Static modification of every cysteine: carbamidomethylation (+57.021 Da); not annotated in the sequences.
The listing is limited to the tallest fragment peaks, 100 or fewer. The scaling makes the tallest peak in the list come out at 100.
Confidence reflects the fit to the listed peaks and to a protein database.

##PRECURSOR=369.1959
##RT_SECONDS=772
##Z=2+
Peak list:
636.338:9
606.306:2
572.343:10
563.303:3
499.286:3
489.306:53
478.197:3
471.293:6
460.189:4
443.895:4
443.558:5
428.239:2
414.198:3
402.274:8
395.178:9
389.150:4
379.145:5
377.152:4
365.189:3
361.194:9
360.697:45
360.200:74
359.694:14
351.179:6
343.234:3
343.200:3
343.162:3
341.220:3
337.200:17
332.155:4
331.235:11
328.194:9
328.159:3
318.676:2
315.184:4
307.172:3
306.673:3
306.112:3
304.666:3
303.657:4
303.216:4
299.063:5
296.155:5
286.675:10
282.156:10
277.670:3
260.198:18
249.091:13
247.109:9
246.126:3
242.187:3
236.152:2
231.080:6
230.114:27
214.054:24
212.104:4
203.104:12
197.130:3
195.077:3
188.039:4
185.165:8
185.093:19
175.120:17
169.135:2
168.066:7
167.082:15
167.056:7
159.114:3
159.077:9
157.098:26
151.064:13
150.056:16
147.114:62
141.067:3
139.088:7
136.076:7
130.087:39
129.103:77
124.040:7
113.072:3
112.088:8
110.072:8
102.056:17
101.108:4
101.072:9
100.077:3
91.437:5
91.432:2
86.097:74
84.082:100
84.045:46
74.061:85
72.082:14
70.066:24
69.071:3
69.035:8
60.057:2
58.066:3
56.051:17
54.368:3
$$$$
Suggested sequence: TM[Oxidation]SAALK
Confidence in the match: 0.99
Modifications: oxidation on M2
Theoretical neutral mass: 736.3789 Da
Precursor error: -2.3 ppm
Explained intensity: 52%
Cleavages seen: 6 of 6
Source protein: Lipoamide acyltransferase component of branched-chain alpha-keto acid dehydrogenase complex, mitochondrial (Dbt, P53395)
Residues: 266-272
Order taken from the database: none
Ions assigned: {"immonium K-NH3": 84.082, "a1": 74.061, "y1-H2O": 129.103, "immonium L/I": 86.097, "y1": 147.114, "y5": 489.306, "y1-NH3": 130.087, "SAA internal": 230.114, "b2-CH4SO": 185.093, "y2": 260.198, "precursor-CH4SO++": 337.200, "b2": 249.091, "y3": 331.235, "y6-CH4SO++": 286.675, "y6-CH4SO": 572.343, "y6": 636.338, "y4": 402.274, "b2-H2O": 231.080, "y5-H2O": 471.293, "SAA-H2O internal": 212.104, "M[Oxidation]SAA internal": 377.152, "immonium K": 101.108, "b4-H2O": 389.150, "b5-H2O": 460.189, "SAAL internal": 343.200, "b5": 478.197, "y2-H2O": 242.187, "b5-CH4SO": 414.198, "M[Oxidation]SA internal": 306.112, "b4-CH4SO": 343.162, "y6++": 318.676, "y5-H2O++": 236.152}

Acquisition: Sample from Mus musculus. Sample conditions: strain: B16F10; material: cells; genotype: stable expression of TurboID-MFN2; extract: streptavidin pull-down of biotinylated proteins. enzyme=trypsin. Spectra were recorded on Q Exactive using HCD fragmentation.